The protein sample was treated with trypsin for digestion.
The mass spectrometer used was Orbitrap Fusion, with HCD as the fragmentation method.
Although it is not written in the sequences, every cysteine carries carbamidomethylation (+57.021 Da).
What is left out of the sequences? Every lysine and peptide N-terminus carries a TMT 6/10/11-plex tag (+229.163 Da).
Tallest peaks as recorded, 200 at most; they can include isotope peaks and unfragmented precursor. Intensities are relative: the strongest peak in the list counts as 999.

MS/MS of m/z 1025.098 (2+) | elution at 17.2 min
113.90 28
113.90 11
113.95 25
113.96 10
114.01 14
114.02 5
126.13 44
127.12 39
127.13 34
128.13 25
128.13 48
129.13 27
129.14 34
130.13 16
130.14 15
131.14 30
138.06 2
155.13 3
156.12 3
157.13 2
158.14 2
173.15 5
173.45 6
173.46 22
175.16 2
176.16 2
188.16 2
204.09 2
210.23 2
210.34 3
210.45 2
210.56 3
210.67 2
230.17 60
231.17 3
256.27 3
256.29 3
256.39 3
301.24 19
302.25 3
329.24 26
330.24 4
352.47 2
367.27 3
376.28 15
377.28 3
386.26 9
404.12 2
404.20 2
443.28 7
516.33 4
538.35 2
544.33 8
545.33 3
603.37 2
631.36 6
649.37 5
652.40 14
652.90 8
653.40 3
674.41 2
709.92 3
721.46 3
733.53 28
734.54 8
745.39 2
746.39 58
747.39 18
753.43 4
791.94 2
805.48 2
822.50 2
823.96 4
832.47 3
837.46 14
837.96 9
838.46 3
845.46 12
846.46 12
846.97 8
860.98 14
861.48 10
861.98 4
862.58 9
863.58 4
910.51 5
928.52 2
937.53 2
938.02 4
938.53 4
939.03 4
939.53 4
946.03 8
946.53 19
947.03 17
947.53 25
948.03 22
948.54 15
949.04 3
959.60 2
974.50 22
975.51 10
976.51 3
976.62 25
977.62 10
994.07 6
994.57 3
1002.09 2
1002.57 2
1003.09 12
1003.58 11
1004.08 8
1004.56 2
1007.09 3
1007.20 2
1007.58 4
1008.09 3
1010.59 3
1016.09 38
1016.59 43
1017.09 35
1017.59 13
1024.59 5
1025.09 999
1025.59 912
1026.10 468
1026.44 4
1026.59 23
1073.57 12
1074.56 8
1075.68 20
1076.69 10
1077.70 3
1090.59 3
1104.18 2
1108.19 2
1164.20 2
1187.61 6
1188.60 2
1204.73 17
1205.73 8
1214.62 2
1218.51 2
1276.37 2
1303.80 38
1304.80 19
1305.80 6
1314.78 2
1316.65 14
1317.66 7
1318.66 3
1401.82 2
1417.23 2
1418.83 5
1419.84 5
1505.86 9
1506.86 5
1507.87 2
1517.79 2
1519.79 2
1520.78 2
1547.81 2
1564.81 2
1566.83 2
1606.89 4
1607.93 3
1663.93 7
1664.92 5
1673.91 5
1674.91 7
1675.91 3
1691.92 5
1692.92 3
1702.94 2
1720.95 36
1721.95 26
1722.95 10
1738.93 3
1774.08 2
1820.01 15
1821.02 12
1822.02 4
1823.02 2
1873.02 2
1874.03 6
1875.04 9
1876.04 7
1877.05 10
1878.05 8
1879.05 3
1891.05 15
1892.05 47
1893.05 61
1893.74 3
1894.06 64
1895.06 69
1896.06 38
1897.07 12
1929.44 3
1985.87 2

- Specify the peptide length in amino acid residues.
  Peptide length = 13 residues.

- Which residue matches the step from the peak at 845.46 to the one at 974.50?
  They sit 129.04 apart, and that matches glutamate (E) (residue mass 129.04).

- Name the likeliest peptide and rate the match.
  1. VGGTSDVEVNEKK | 99%

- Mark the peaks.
  376.28 → y1 +K
733.53 → y2 +K
862.58 → y3 +E
976.62 → y4 +N
1075.68 → y5 +V
1204.73 → y6 +E
1303.80 → y7 +V
652.40 → y7++
1418.83 → y8 +D
709.92 → y8++
1505.86 → y9 +S
753.43 → y9++
1606.89 → y10 +T
1663.93 → y11 +G
832.47 → y11++
1720.95 → y12 +G
860.98 → y12++
329.24 → b1 +V
386.26 → b2 +G
443.28 → b3 +G
544.33 → b4 +T
631.36 → b5 +S
746.39 → b6 +D
845.46 → b7 +V
974.50 → b8 +E
1073.57 → b9 +V
1187.61 → b10 +N
1316.65 → b11 +E
1673.91 → b12 +K
837.46 → b12++
959.60 → y4-NH3
1702.94 → y12-H2O
301.24 → a1
516.33 → a4
603.37 → a5
1016.09 → parent-H2O++
1025.09 → parent++
230.17 → tag ion
126.13 → reporter
127.12 → reporter
127.13 → reporter
128.13 → reporter
128.13 → reporter
129.13 → reporter
129.14 → reporter
130.13 → reporter
130.14 → reporter
131.14 → reporter
231.17 → tag ion 13C
302.25 → a1 13C
330.24 → b1 13C
377.28 → y1 13C
545.33 → b4 13C
652.90 → y7++ 13C
653.40 → y7++ 13C2
734.54 → y2 13C
747.39 → b6 13C
837.96 → b12++ 13C
838.46 → b12++ 13C2
846.46 → b7 13C
861.48 → y12++ 13C
861.98 → y12++ 13C2
863.58 → y3 13C
975.51 → b8 13C
976.51 → b8 13C2
977.62 → y4 13C
1016.59 → parent-H2O++ 13C
1017.09 → parent-H2O++ 13C2
1017.59 → parent-H2O++ 13C3
1025.59 → parent++ 13C
1026.10 → parent++ 13C2
1026.59 → parent++ 13C3
1074.56 → b9 13C
1076.69 → y5 13C
1077.70 → y5 13C2
1188.60 → b10 13C
1205.73 → y6 13C
1304.80 → y7 13C
1305.80 → y7 13C2
1317.66 → b11 13C
1318.66 → b11 13C2
1419.84 → y8 13C
1506.86 → y9 13C
1507.87 → y9 13C2
1664.92 → y11 13C
1674.91 → b12 13C
1675.91 → b12 13C2
1721.95 → y12 13C
1722.95 → y12 13C2

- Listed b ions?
  b1, b2, b3, b4, b5, b6, b7, b8, b9, b10, b11 and b12.